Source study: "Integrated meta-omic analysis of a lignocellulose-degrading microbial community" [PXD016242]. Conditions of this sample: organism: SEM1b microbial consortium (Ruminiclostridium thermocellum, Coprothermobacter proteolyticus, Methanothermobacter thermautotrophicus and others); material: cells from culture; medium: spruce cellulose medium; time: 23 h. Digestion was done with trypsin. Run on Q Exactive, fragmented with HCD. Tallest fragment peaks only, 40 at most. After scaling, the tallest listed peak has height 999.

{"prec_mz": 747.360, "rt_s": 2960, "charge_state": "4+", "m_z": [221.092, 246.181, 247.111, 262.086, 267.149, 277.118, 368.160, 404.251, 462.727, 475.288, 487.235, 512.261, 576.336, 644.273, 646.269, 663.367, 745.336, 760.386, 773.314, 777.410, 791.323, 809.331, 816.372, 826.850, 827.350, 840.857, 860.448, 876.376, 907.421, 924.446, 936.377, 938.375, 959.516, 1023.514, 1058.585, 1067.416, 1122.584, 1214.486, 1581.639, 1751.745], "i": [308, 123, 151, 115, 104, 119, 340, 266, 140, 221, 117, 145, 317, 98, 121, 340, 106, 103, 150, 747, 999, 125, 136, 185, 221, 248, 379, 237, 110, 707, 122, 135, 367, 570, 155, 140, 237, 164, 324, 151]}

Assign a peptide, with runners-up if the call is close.
1. YGFFEEYKTDDADVAIVVM[Oxidation]NSTAGTVK: confident, 99%

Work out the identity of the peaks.
221.09: b2; 246.18: y2; 247.11: VM[Oxidation] internal; 262.09: M[Oxidation]N internal; 277.12: FE internal; 368.16: b3; 404.25: y4; 462.73: y9 2+; 475.29: y5; 512.26: y10 2+; 576.34: y6; 644.27: b5; 663.37: y7; 760.39: y8-NH3; 773.31: b6; 777.41: y8; 791.32: b13 2+; 840.86: b14 2+; 860.45: y9-CH4SO; 876.38: b15 2+; 907.42: y9-NH3; 924.45: y9; 936.38: b7; 959.52: y10-CH4SO; 1023.51: y10; 1058.59: y11-CH4SO; 1122.58: y11; 1581.64: b13; 1751.75: b15

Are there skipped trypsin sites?
Missed after K8; count 1.

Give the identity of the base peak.
What appears at m/z 791.323 is b13 2+, namely the first 13 residues (YGFFEEYKTDDAD), charge 2+.

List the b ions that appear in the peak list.
b2, b3, b5, b6, b7, b13, b14 and b15.